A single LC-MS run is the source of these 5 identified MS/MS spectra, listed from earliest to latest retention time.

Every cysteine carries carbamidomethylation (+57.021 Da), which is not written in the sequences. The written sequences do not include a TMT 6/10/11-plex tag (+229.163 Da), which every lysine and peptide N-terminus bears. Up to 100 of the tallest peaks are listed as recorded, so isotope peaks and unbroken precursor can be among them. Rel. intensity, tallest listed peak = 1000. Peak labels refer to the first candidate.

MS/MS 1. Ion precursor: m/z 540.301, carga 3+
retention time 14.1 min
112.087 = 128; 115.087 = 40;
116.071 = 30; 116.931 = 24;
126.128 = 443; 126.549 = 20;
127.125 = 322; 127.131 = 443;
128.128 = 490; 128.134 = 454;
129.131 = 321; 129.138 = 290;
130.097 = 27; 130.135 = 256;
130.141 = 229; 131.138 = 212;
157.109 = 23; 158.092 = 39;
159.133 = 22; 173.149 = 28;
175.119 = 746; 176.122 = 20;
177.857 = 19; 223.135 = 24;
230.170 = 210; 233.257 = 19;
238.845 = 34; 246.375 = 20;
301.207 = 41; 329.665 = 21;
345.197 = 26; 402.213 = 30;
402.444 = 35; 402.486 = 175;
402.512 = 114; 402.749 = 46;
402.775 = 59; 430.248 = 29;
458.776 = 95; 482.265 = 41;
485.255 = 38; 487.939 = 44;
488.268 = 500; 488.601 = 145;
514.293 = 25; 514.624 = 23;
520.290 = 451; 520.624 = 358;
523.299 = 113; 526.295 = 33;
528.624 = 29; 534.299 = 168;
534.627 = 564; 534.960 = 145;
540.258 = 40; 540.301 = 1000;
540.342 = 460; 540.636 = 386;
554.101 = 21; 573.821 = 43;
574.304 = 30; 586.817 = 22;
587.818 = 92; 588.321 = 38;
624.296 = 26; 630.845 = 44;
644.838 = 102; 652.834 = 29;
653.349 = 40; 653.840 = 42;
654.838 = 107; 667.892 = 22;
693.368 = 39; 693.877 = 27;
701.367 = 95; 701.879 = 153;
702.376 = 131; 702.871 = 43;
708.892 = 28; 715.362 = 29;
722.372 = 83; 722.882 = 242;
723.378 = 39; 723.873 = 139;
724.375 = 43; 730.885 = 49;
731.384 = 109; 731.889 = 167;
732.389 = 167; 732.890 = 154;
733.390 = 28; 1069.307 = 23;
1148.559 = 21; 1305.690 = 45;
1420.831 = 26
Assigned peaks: y1 +R (175.119) | y3++ +NR (223.135) | y4 +E (574.304) | b1 +A (301.207) | b2 +E (430.248) | b4++ +KE (458.776) | b5++ +E (523.299) | b6++ +E (587.818) | b7++ +N (644.838) | b8++ +R (722.882) | y1-H2O (157.109) | y1-NH3 (158.092) | y7-NH3++ (586.817) | b5-H2O++ (514.293) | p-H2O+++ (534.299) | p-NH3+++ (534.627) | p+++ (540.301) | immonium R-NH3 (112.087) | tag ion (230.170) | reporter (126.128) | reporter (127.125) | reporter (127.131) | reporter (128.128) | reporter (128.134) | reporter (129.131) | reporter (129.138) | reporter (130.135) | reporter (130.141) | reporter (131.138) | y1 iso1 (176.122) | p-NH3+++ iso1 (534.960) | p+++ iso1 (540.636) | b6++ iso1 (588.321) | b8++ iso1 (723.378)
First choice: AEKEEENRR, 98%
Monoisotopic mass: 1617.8840 Da | From protein: Drebrin-like protein (Dbnl, Q9JHL4) | Position in protein: 183-191 | Taxon: Rattus norvegicus | Neutral mass: 1617.881 Da | Residues the ladder does not order: K3-E4

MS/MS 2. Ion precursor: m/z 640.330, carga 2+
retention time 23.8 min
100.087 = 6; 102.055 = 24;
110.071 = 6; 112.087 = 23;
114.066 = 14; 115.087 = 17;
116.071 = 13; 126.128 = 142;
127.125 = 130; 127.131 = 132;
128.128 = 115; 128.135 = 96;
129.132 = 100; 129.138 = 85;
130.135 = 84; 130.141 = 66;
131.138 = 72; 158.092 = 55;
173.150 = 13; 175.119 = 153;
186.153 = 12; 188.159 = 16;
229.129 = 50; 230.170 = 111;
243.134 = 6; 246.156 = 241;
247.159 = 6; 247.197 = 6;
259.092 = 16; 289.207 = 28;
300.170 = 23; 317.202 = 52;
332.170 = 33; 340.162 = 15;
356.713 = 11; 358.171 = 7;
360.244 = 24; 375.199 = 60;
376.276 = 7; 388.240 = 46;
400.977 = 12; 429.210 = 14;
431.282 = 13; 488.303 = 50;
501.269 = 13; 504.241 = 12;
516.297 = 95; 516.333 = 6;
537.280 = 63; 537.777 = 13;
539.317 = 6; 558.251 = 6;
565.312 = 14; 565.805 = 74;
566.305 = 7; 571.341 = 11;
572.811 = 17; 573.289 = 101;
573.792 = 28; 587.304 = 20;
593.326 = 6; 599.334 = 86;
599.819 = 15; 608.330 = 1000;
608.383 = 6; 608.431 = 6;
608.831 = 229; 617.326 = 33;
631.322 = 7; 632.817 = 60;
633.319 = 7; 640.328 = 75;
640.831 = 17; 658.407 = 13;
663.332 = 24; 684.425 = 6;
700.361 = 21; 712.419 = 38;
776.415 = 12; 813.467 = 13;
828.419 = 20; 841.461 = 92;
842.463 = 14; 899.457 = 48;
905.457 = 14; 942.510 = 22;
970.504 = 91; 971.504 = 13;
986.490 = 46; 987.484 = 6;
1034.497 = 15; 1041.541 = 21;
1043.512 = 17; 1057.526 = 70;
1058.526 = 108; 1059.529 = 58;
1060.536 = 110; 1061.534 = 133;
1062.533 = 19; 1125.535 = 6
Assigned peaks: y1 +R (175.119) | y2 +A (246.156) | y3 +E (375.199) | y4 +E (504.241) | y5 +L (617.326) | b1 +S (317.202) | b2 +A (388.240) | b3 +Q (516.297) | b4 +M[Oxidation] (663.332) | b5 +L (776.415) | b6 +E (905.457) | b7 +E (1034.497) | y1-NH3 (158.092) | y2-NH3 (229.129) | y3-NH3 (358.171) | y6-CH4SO (700.361) | y7-CH4SO (828.419) | y8-CH4SO (899.457) | b4-CH4SO (599.334) | b5-CH4SO (712.419) | b6-CH4SO (841.461) | b7-CH4SO (970.504) | b8-CH4SO (1041.541) | a1 (289.207) | a2 (360.244) | a3 (488.303) | p-CH4SO++ (608.330) | p-H2O++ (631.322) | p++ (640.328) | immonium E (102.055) | immonium R-NH3 (112.087) | tag ion (230.170) | reporter (126.128) | reporter (127.125) | reporter (127.131) | reporter (128.128) | reporter (128.135) | reporter (129.132) | reporter (129.138) | reporter (130.135) | reporter (130.141) | reporter (131.138) | y2 iso1 (247.159) | p-CH4SO++ iso1 (608.831) | p++ iso1 (640.831) | b6-CH4SO iso1 (842.463) | b7-CH4SO iso1 (971.504)
First choice: SAQM[Oxidation]LEEAR, 99%
Monoisotopic mass: 1278.6441 Da | From protein: ELKS/Rab6-interacting/CAST family member 1 (Erc1, Q811U3) | Position in protein: 783-791 | Taxon: Rattus norvegicus | Neutral mass: 1278.645 Da | Residues the ladder does not order: none

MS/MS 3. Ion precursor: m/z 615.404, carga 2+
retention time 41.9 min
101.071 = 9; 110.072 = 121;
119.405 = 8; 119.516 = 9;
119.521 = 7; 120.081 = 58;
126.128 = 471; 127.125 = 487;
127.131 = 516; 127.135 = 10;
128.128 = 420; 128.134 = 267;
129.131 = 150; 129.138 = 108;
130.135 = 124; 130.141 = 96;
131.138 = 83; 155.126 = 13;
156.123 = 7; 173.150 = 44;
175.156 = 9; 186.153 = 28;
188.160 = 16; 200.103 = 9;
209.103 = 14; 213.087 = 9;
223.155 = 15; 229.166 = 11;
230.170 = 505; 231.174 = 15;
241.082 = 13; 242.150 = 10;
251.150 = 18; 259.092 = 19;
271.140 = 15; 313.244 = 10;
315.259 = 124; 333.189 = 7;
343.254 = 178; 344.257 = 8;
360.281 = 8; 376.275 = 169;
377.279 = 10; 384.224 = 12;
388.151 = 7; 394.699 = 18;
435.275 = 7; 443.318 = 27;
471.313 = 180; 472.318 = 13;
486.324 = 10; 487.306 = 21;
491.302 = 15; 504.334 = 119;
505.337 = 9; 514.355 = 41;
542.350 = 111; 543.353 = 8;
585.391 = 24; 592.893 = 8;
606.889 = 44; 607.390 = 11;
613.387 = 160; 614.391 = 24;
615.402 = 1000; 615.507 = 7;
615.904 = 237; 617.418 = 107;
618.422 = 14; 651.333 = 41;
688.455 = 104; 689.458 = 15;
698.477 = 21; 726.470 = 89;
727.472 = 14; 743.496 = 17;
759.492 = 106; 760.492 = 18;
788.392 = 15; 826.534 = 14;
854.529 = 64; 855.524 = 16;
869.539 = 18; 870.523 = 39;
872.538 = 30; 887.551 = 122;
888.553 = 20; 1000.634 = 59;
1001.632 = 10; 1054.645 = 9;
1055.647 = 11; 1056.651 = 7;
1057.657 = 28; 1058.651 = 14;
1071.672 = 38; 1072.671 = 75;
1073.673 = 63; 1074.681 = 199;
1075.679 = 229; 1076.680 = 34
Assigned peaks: y1 +K (376.275) | y2 +Q (504.334) | y3 +L (617.418) | y4 +A (688.455) | y5 +A (759.492) | y6 +Q (887.551) | b1 +L (343.254) | b2 +Q (471.313) | b3 +A (542.350) | b4 +A (613.387) | b5 +L (726.470) | b6 +Q (854.529) | y2-H2O (486.324) | y2-NH3 (487.306) | y6-NH3 (870.523) | a1 (315.259) | a2 (443.318) | a3 (514.355) | a4 (585.391) | a5 (698.477) | a6 (826.534) | p-NH3++ (606.889) | p++ (615.402) | int. QA (200.103) | int. LQ (242.150) | int. QAA (271.140) | int. QAAL (384.224) | immonium Q (101.071) | tag ion (230.170) | reporter (126.128) | reporter (127.125) | reporter (127.131) | reporter (127.135) | reporter (128.128) | reporter (128.134) | reporter (129.131) | reporter (129.138) | reporter (130.135) | reporter (130.141) | reporter (131.138) | tag ion iso1 (231.174) | b1 iso1 (344.257) | y1 iso1 (377.279) | b2 iso1 (472.318) | y2 iso1 (505.337) | b3 iso1 (543.353) | p-NH3++ iso1 (607.390) | b4 iso1 (614.391) | p++ iso1 (615.904) | y3 iso1 (618.422) | y4 iso1 (689.458) | b5 iso1 (727.472) | y5 iso1 (760.492) | y6 iso1 (888.553)
First choice: LQAALQK, 99%
Monoisotopic mass: 1228.7909 Da | Neutral mass: 1228.793 Da | Residues the ladder does not order: none

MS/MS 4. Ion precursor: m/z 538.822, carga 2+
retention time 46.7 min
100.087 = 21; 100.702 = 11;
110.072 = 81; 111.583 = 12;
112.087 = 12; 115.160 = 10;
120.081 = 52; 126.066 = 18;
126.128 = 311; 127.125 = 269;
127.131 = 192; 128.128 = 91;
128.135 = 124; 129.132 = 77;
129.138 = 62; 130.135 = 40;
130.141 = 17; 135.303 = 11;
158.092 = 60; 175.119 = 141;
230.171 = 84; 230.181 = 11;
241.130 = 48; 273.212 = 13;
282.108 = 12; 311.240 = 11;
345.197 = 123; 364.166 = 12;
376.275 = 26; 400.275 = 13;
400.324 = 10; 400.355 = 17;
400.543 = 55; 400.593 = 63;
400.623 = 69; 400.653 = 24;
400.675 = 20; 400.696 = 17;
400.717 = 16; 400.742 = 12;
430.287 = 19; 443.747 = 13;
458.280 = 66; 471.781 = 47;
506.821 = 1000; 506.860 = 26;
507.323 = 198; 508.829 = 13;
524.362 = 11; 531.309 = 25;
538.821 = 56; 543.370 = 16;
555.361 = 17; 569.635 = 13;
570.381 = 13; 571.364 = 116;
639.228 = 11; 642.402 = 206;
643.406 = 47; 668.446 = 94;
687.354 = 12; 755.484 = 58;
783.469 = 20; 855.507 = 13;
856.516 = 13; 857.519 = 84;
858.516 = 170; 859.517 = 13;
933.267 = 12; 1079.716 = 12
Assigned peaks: y1 +R (175.119) | b1 +D (345.197) | b2 +L (458.280) | b3 +L (571.364) | b4 +A (642.402) | b5 +L (755.484) | y1-NH3 (158.092) | y5-CH4SO (555.361) | y6-CH4SO (668.446) | a2 (430.287) | a3 (543.370) | p-CH4SO++ (506.821) | p++ (538.821) | immonium R-NH3 (112.087) | tag ion (230.171) | reporter (126.128) | reporter (127.125) | reporter (127.131) | reporter (128.128) | reporter (128.135) | reporter (129.132) | reporter (129.138) | reporter (130.135) | reporter (130.141) | p-CH4SO++ iso1 (507.323) | b4 iso1 (643.406)
First choice: DLLALM[Oxidation]R, 99%
Monoisotopic mass: 1075.6263 Da | Neutral mass: 1075.629 Da | Residues the ladder does not order: none

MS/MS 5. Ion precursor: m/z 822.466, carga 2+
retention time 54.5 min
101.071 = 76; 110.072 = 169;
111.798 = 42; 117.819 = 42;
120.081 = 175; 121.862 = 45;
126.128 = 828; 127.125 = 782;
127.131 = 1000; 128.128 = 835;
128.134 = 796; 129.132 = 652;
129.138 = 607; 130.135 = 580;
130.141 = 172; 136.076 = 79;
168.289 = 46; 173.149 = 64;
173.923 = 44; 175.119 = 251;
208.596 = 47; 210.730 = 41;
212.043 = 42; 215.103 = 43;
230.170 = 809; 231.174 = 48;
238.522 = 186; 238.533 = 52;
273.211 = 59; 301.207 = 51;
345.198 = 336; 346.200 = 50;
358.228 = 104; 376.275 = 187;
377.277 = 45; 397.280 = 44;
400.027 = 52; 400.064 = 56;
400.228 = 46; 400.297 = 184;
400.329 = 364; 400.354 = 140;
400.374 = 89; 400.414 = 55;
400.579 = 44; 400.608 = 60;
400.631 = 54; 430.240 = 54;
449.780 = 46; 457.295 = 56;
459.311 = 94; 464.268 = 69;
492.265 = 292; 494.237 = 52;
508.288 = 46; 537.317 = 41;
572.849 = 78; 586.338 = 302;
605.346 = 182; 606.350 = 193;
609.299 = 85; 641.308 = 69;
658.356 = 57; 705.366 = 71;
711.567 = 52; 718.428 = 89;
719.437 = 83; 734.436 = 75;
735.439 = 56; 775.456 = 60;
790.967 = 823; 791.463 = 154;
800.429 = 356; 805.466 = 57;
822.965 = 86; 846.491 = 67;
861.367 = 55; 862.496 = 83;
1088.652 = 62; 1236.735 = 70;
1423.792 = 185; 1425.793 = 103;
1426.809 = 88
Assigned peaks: y1 +K (376.275) | b1 +D (345.198) | b2 +F (492.265) | b3 +L (605.346) | b4 +L (718.428) | b5 +G (775.456) | b6 +A (846.491) | y2-CH4SO (459.311) | y4-CH4SO (734.436) | y6-CH4SO (862.496) | a2 (464.268) | immonium Q (101.071) | immonium F (120.081) | tag ion (230.170) | reporter (126.128) | reporter (127.125) | reporter (127.131) | reporter (128.128) | reporter (128.134) | reporter (129.132) | reporter (129.138) | reporter (130.135) | reporter (130.141) | tag ion iso1 (231.174) | b1 iso1 (346.200) | y1 iso1 (377.277) | b4 iso1 (719.437) | y4-CH4SO iso1 (735.439)
First choice: DFLLGAFQM[Oxidation]K, 99%
Monoisotopic mass: 1642.9158 Da | From protein: Bifunctional epoxide hydrolase 2 (Ephx2, P80299) | Position in protein: 35-44 | Taxon: Rattus norvegicus | Neutral mass: 1642.917 Da | Residues the ladder does not order: F7-M9

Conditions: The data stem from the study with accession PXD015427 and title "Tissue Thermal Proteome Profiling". The sample was obtained from Rattus norvegicus. Heated tissue or blood lysates processed with modified SP3, trypsin digestion, TMT10 labelling; shotgun LC-MS/MS on Q Exactive and Orbitrap Fusion Lumos. Proteolytic enzyme: trypsin. The fragmentation method was HCD.